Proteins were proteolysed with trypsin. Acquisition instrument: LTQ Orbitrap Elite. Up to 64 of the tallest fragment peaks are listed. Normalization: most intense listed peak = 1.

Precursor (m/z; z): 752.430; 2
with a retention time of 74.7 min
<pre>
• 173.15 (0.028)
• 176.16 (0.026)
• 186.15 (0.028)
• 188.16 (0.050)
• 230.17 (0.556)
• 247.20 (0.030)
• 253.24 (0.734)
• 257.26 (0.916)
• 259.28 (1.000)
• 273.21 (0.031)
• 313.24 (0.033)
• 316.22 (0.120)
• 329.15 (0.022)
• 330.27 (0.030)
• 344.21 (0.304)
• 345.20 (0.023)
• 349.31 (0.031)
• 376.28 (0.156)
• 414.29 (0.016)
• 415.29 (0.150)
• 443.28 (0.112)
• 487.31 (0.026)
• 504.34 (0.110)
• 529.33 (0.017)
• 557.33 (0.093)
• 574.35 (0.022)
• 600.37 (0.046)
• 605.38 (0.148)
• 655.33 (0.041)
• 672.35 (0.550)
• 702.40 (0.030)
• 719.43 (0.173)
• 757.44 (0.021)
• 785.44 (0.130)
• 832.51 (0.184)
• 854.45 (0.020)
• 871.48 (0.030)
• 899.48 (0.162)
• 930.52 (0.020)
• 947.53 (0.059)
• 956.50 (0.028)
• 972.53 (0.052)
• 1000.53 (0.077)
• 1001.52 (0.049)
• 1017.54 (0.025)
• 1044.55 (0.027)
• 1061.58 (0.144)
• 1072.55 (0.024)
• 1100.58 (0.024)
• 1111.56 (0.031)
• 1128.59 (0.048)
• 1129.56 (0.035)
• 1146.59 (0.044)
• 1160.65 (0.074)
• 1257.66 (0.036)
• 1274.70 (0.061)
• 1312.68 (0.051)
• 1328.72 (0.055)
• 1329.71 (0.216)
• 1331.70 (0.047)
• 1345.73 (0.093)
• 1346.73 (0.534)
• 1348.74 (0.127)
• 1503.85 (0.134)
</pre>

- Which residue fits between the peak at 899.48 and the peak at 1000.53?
  Gap of 101.05 observed, consistent with residue mass 101.05 for threonine (T).

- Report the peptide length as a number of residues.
  Residue count: 9.

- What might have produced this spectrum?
  (tmt)-NVNDLNTQK(tmt)
Conf.: very high, 99%

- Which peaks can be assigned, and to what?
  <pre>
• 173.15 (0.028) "?"
• 176.16 (0.026) "?"
• 186.15 (0.028) "?"
• 188.16 (0.050) "?"
• 230.17 (0.556) "whole tag"
• 247.20 (0.030) "?"
• 253.24 (0.734) "?"
• 257.26 (0.916) "?"
• 259.28 (1.000) "?"
• 273.21 (0.031) "?"
• 313.24 (0.033) "?"
• 316.22 (0.120) "a1"
• 329.15 (0.022) "int. VND"
• 330.27 (0.030) "?"
• 344.21 (0.304) "b1"
• 345.20 (0.023) "?"
• 349.31 (0.031) "?"
• 376.28 (0.156) "y1"
• 414.29 (0.016) "?"
• 415.29 (0.150) "a2"
• 443.28 (0.112) "b2"
• 487.31 (0.026) "y2-NH3"
• 504.34 (0.110) "y2"
• 529.33 (0.017) "a3"
• 557.33 (0.093) "b3"
• 574.35 (0.022) "?"
• 600.37 (0.046) "?"
• 605.38 (0.148) "y3"
• 655.33 (0.041) "b4-NH3"
• 672.35 (0.550) "b4"
• 702.40 (0.030) "y4-NH3"
• 719.43 (0.173) "y4"
• 757.44 (0.021) "a5"
• 785.44 (0.130) "b5"
• 832.51 (0.184) "y5"
• 854.45 (0.020) "?"
• 871.48 (0.030) "a6"
• 899.48 (0.162) "b6"
• 930.52 (0.020) "y6-NH3"
• 947.53 (0.059) "y6"
• 956.50 (0.028) "?"
• 972.53 (0.052) "a7"
• 1000.53 (0.077) "b7"
• 1001.52 (0.049) "?"
• 1017.54 (0.025) "?"
• 1044.55 (0.027) "y7-NH3"
• 1061.58 (0.144) "y7"
• 1072.55 (0.024) "?"
• 1100.58 (0.024) "?"
• 1111.56 (0.031) "b8-NH3"
• 1128.59 (0.048) "b8"
• 1129.56 (0.035) "?"
• 1146.59 (0.044) "?"
• 1160.65 (0.074) "y8"
• 1257.66 (0.036) "?"
• 1274.70 (0.061) "?"
• 1312.68 (0.051) "?"
• 1328.72 (0.055) "?"
• 1329.71 (0.216) "?"
• 1331.70 (0.047) "?"
• 1345.73 (0.093) "?"
• 1346.73 (0.534) "?"
• 1348.74 (0.127) "?"
• 1503.85 (0.134) "parent"
</pre>

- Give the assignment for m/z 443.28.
  m/z 443.28 is due to b2, that is, the first 2 residues (NV), charge 1+.

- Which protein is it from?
  Myosin heavy chain 6/7 (MGAL_10B051510, A0A8B6GIC2), residues 1271 to 1279 (not unique: other genes encoding it, 2).

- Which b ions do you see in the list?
  b1, b2, b3, b4, b5, b6, b7 and b8.

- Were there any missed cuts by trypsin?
  No.